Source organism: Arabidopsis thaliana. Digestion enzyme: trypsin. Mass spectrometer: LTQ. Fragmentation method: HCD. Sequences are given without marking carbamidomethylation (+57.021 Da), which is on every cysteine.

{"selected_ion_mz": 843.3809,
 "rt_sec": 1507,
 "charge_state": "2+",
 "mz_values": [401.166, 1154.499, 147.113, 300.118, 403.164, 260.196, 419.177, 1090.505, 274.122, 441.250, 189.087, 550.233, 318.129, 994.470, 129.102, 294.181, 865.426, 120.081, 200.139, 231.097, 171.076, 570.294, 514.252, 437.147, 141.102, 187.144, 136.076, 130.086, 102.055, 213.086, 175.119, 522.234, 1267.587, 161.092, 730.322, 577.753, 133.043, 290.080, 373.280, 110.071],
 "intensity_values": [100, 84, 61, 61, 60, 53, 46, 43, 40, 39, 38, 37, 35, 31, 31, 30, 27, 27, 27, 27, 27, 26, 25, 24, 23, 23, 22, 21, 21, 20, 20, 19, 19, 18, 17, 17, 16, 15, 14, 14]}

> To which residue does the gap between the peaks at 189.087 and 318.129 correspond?
The separation is 129.042, consistent with glutamate (E) at residue mass 129.043.

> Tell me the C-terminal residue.
Lysine (K).

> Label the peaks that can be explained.
147.113 [y1]; 260.196 [y2]; 373.280 [y3]; 865.426 [y7]; 994.470 [y8]; 1154.499 [y9]; 577.753 [y9^2+]; 1267.587 [y10]; 189.087 [b2]; 318.129 [b3]; 419.177 [b4]; 129.102 [y1-18]; 130.086 [y1-17]; 1090.505 [y9-64]; 171.076 [b2-18]; 300.118 [b3-18]; 401.166 [b4-18]; 514.252 [b5-18]; 161.092 [a2]; 213.086 [internal ET-18]; 231.097 [internal ET]; 274.122 [internal IC]; 290.080 [internal CE]; 403.164 [internal ICE]; 102.055 [Imm-E]; 133.043 [Imm-C(cam)]

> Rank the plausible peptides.
TSETICENCM[Oxidation]AILK
Estimated probability: 0.99
Runners-up: none found

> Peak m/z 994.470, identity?
For m/z 994.470, the assignment is y8: the last 8 residues (ENCMAILK), charge 1+.

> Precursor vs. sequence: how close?
Theoretical m/z 843.3808; mass error +0.1 ppm.

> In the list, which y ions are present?
y1, y2, y3, y7, y8, y9 and y10.